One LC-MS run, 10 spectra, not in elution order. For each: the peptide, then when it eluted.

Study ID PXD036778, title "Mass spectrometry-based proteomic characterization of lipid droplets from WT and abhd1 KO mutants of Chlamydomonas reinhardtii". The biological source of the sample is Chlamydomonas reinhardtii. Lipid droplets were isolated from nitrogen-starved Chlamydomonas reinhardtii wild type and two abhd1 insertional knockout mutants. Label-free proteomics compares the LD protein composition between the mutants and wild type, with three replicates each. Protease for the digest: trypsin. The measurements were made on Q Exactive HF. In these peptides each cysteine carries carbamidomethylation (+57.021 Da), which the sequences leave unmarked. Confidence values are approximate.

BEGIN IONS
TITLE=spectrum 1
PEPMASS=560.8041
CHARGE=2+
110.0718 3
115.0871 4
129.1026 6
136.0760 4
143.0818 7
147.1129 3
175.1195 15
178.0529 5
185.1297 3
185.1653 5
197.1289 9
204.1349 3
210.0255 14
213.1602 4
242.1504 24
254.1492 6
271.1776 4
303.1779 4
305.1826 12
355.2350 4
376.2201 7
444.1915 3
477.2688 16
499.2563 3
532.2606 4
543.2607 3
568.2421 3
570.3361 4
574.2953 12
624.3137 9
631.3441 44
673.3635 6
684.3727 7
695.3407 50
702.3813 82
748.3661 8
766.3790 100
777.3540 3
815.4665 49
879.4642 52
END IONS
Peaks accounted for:
115.0871	a2
129.1026	y1-H2O
143.0818	b2
147.1129	y1
185.1297	internal LA
185.1653	internal VL-CO
204.1349	y2
213.1602	internal VL
242.1504	b3
305.1826	y3
355.2350	b4
376.2201	y4
477.2688	y5
631.3441	y7-CH4SO
695.3407	y7
702.3813	y8-CH4SO
748.3661	y8-H2O
766.3790	y8
815.4665	y9-CH4SO
879.4642	y9
Interpretation: AAVLAAM(ox)TATGK - 99%
Eluted at 29.2 min

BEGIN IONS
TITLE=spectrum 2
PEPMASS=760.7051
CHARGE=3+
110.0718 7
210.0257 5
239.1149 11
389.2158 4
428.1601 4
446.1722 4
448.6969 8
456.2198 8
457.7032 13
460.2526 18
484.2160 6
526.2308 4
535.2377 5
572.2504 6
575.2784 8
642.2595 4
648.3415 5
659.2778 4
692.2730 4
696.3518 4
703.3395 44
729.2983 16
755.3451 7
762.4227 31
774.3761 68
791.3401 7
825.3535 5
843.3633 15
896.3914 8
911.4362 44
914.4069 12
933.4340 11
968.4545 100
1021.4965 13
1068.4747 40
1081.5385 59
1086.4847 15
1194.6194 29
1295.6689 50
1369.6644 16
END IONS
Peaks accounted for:
110.0718	immonium H
239.1149	b2
389.2158	y5
448.6969	b10-H2O²⁺
456.2198	y11²⁺
457.7032	b10²⁺
460.2526	y6
484.2160	b5
535.2377	b12-NH3²⁺
575.2784	y7
648.3415	y15²⁺
703.3395	y9
774.3761	y10
825.3535	b9-H2O
843.3633	b9
896.3914	b10-H2O
911.4362	y11
914.4069	b10
968.4545	y12
1021.4965	y24²⁺
1068.4747	b12-H2O
1081.5385	y13
1086.4847	b12
1194.6194	y14
1295.6689	y15
1369.6644	b15
Interpretation: HTTGSSTGNAATLLGHAGADAGGGAK - 99%
Eluted at 42.3 min

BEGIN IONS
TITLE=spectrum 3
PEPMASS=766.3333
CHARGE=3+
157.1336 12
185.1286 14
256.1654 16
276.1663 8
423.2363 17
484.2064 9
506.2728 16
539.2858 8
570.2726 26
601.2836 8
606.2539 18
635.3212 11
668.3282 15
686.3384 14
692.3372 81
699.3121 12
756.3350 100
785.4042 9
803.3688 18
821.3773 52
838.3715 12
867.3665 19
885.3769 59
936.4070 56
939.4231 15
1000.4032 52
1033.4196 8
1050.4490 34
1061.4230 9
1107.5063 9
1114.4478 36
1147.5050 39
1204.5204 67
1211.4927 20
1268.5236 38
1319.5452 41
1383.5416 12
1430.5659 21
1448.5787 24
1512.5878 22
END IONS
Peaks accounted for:
157.1336	a2
185.1286	b2
256.1654	b3
276.1663	y2
423.2363	y3
506.2728	y4-CH4SO
539.2858	b6-H2O
570.2726	y4
606.2539	y10²⁺
668.3282	b7-H2O
686.3384	b7
692.3372	y6-CH4SO
699.3121	y5
756.3350	y6
785.4042	b8
821.3773	y7-CH4SO
867.3665	y7-H2O
885.3769	y7
936.4070	y8-CH4SO
1000.4032	y8
1050.4490	y9-CH4SO
1114.4478	y9
1147.5050	y10-CH4SO
1204.5204	y11-CH4SO
1211.4927	y10
1268.5236	y11
1319.5452	y12-CH4SO
1383.5416	y12
1512.5878	y13
Interpretation: ALAAETEVEDGPNDEGEM(ox)FTR - 99%
Eluted at 72.2 min

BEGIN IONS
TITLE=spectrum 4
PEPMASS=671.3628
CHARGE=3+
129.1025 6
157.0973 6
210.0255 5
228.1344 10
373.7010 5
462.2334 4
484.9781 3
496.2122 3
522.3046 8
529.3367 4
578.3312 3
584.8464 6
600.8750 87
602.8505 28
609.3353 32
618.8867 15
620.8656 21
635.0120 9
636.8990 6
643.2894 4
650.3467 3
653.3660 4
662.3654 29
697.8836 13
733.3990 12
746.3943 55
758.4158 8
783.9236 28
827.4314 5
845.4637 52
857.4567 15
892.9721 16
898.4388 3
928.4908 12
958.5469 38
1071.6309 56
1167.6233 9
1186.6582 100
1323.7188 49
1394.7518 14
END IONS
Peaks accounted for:
129.1025	a2
157.0973	b2
228.1344	b3
373.7010	y6²⁺
522.3046	y4
609.3353	y5
662.3654	y11²⁺
697.8836	y12²⁺
733.3990	y13²⁺
746.3943	y6
783.9236	y14²⁺
845.4637	y7
857.4567	y15²⁺
892.9721	y16²⁺
928.4908	y17²⁺
958.5469	y8
1071.6309	y9
1167.6233	b12
1186.6582	y10
1323.7188	y11
1394.7518	y12
Interpretation: GVAAFTAAHDLLVHSALYR - 99%
Eluted at 124.0 min

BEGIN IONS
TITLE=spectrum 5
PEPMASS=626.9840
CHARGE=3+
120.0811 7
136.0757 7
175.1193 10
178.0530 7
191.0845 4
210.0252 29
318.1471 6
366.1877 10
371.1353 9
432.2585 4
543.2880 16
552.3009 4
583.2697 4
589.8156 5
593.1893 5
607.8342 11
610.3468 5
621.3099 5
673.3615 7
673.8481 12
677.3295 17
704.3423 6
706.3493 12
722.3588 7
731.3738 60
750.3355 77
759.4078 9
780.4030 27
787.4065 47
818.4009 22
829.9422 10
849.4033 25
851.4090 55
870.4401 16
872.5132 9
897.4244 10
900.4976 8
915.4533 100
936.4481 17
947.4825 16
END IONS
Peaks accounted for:
120.0811	immonium F
175.1193	y1
318.1471	internal M(ox)GL
366.1877	y7²⁺
432.2585	y4
583.2697	internal PSPSDV
722.3588	b6
731.3738	y7
787.4065	b7-CH4SO
818.4009	y8
851.4090	b7
900.4976	b8-CH4SO
915.4533	y9
Interpretation: RM(ox)GLFTELPSPSDVSAR - 99%
Eluted at 93.9 min

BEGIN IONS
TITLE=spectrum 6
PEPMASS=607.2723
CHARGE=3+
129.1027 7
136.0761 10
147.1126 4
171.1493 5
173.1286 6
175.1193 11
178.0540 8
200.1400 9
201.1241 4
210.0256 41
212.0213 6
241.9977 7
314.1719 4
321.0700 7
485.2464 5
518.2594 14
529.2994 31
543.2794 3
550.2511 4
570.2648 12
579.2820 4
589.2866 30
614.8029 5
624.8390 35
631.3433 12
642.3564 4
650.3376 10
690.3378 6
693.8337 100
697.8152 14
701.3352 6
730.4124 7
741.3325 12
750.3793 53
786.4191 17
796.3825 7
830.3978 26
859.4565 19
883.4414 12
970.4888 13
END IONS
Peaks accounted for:
136.0761	immonium Y
173.1286	internal IS-CO
175.1193	y1
201.1241	internal IS
321.0700	b2
579.2820	y9²⁺
614.8029	y10²⁺
693.8337	y12²⁺
741.3325	y6
750.3793	y13²⁺
830.3978	y14²⁺
Interpretation: CCISAAPYRGVSCYR - 99%
Eluted at 52.4 min

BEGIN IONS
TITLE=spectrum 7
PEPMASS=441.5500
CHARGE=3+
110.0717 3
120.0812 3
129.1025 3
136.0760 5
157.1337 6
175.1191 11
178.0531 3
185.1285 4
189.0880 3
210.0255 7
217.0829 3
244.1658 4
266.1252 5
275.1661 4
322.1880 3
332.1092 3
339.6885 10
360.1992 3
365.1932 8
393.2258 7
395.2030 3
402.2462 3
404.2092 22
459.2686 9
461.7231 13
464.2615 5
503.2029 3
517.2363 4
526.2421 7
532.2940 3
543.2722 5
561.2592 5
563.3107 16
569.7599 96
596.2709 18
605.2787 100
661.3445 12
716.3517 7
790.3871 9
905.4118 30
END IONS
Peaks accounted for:
120.0812	immonium F
157.1337	a2
175.1191	y1
185.1285	b2
189.0880	internal SE-CO
217.0829	internal SE
244.1658	a3
275.1661	y4²⁺
322.1880	y2
332.1092	internal SED
339.6885	y5²⁺
393.2258	y3
395.2030	y6-H2O²⁺
404.2092	y6²⁺
461.7231	y7²⁺
517.2363	y8-H2O²⁺
526.2421	y8²⁺
532.2940	y4-NH3
569.7599	y9²⁺
596.2709	y10-H2O²⁺
605.2787	y10²⁺
661.3445	y5-NH3
790.3871	y6-NH3
905.4118	y7-NH3
Interpretation: LASEDEERAFR - 99%
Eluted at 31.8 min

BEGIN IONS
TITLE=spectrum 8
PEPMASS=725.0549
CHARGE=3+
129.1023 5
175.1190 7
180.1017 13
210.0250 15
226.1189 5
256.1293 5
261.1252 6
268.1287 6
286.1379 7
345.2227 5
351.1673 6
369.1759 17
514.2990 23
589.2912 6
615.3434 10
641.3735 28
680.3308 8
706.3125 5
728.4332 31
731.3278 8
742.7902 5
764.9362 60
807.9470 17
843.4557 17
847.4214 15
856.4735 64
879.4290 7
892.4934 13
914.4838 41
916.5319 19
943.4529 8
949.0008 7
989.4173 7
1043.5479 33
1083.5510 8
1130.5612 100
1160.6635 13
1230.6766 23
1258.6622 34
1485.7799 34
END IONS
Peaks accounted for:
175.1190	y1
261.1252	b2
514.2990	y4
589.2912	b5
615.3434	y5
728.4332	y6
843.4557	y7
914.4838	y8
1043.5479	y9
1130.5612	y10
1258.6622	y11
1485.7799	y13
Interpretation: LM(ox)QTVVLNKSEADLTPLER - 99%
Eluted at 86.2 min

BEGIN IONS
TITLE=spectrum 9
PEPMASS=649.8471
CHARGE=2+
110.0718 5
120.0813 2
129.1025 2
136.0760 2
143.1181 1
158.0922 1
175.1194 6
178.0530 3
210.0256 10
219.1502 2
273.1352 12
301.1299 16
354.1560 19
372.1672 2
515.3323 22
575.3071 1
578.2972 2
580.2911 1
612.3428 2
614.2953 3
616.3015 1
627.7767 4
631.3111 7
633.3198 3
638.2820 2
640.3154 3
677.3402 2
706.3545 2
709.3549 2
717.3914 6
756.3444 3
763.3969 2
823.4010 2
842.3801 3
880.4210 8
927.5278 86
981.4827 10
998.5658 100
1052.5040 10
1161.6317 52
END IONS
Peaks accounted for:
110.0718	immonium H
136.0760	immonium Y
158.0922	y1-NH3
175.1194	y1
273.1352	a2
301.1299	b2
354.1560	b3-H2O
372.1672	b3
515.3323	y5
612.3428	y6-H2O
717.3914	y7
927.5278	y9
998.5658	y10
1161.6317	y11
Interpretation: HYAPLSDGGILR - 99%
Apparently also in the isolation window: VFATGNEYLER (2+), giving y5 709.3549, y6 823.4010, y7 880.4210, y9 1052.5040
Eluted at 62.1 min

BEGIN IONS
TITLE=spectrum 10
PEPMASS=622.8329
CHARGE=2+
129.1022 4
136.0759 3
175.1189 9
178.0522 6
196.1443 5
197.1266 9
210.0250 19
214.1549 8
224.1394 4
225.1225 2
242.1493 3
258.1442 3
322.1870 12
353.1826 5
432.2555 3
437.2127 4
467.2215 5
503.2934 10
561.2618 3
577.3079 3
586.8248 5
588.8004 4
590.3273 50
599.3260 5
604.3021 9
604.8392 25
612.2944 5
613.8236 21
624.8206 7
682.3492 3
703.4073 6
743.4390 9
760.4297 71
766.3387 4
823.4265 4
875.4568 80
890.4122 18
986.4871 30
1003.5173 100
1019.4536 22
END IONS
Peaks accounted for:
175.1189	y1
214.1549	a2
224.1394	b2-H2O
225.1225	b2-NH3
242.1493	b2
258.1442	internal GLS
353.1826	b3-NH3
432.2555	y4
467.2215	b4-H2O
503.2934	y5
590.3273	y6
613.8236	precursor-H2O²⁺
703.4073	y7
760.4297	y8
875.4568	y9
986.4871	y10-NH3
1003.5173	y10
Interpretation: QLQDGLSAASVR - 99%
Eluted at 48.8 min